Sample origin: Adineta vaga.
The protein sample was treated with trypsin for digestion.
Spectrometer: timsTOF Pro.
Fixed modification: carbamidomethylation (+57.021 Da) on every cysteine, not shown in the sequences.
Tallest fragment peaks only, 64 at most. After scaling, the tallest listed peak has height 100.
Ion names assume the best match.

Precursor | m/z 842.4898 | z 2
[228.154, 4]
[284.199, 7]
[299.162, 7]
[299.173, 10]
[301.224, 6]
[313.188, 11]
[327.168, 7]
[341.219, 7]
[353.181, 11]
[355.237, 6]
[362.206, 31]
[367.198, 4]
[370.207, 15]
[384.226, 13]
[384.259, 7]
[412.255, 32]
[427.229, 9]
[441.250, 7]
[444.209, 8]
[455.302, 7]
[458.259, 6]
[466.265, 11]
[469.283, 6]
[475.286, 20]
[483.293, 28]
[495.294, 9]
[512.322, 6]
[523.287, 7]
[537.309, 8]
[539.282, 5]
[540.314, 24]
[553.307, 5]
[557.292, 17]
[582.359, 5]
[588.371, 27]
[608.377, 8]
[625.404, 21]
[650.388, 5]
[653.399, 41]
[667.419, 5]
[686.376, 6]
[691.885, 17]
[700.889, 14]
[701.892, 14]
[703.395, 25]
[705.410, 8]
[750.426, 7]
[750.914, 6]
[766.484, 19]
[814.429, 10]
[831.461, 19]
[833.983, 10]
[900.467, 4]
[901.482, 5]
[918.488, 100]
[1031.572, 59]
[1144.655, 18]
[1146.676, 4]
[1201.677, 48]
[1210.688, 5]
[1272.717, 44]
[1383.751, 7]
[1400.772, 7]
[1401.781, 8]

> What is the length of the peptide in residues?
Residues: 16.

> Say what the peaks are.
362.206 = y3 +NTK; 475.286 = y4 +L; 588.371 = y5 +L; 703.395 = y6 +D; 831.461 = y7 +Q; 918.488 = y8 +S; 1031.572 = y9 +I; 1144.655 = y10 +L; 1201.677 = y11 +G; 1272.717 = y12 +A; 1400.772 = y13 +Q; 700.889 = y13^2; 750.426 = y14^2 +V; 284.199 = b3 +LAV; 412.255 = b4 +Q; 483.293 = b5 +A; 540.314 = b6 +G; 653.399 = b7 +L; 766.484 = b8 +I; 458.259 = y4-NH3; 686.376 = y6-NH3; 814.429 = y7-NH3; 1383.751 = y13-NH3; 691.885 = y13-H2O^2; 466.265 = b5-NH3; 523.287 = b6-NH3; 384.259 = a4; 512.322 = a6; 625.404 = a7; 299.173 = int. AVQ; 341.219 = int. LLN; 355.237 = int. AGLI; 370.207 = int. AVQA; 444.209 = int. ISQD; 1401.781 = y13 isotope

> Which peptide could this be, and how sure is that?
{"LAVQAGLISQDLLNTK": "confident"}

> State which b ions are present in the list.
b3, b4, b5, b6, b7 and b8.

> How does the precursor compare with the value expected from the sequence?
Error in ppm: +5.0 (calculated m/z 842.4856).